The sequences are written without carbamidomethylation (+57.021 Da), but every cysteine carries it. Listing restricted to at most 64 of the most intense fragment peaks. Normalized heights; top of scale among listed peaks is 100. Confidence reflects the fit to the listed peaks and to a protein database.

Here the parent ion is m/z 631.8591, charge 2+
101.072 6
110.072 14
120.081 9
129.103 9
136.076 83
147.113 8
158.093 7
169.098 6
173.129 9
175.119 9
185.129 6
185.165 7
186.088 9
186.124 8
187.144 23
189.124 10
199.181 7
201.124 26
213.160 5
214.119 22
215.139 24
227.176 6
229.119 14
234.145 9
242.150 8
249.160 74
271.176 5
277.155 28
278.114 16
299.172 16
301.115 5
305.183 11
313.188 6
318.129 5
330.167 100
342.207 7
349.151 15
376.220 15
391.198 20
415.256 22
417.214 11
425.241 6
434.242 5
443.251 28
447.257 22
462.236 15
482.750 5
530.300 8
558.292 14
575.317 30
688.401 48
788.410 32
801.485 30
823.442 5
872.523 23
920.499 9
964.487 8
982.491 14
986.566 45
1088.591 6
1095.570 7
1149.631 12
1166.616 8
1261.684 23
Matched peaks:
101.072  Q immonium
129.103  y1-H2O+
136.076  Y immonium
147.113  y1+
158.093  NA-CO internal
185.129  AL internal
186.088  NA internal
199.181  LL-CO internal
214.119  AAA internal
227.176  LL internal
234.145  y2+
242.150  LQ internal
249.160  a2+
277.155  b2+
278.114  YN internal
299.172  NAL internal
305.183  y3+
313.188  LQA internal
349.151  YNA internal
376.220  y4+
391.198  b3+
434.242  a4+
447.257  y5+
462.236  b4+
558.292  b5-NH3+
575.317  b5+
688.401  b6+
801.485  y8+
872.523  y9+
986.566  y10+
1149.631  y11+
Candidate sequences: {"IYNALLQAAASK": "99%"}
Mods: none
Molecular formula: C57H95N15O17
Theoretical neutral mass: 1261.7030 Da
Intensity explained: 57%
Bonds covered: 11 of 11
From protein: ATP synthase gamma chain (atpG, A0ABY3YY62)
Residues: 239-250
Organism: Streptomyces rimosus
Observed mass: 1261.704 Da
Order not shown by the fragments: none

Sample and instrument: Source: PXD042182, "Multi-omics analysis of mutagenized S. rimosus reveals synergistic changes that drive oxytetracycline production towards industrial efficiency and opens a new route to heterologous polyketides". The sample was prepared from Streptomyces rimosus subsp. rimosus. The sample: material: cells. Proteolysis was carried out with trypsin. Measurements were performed with Q Exactive HF as the instrument. Charge deconvolution was applied to those fragments whose charge was readable.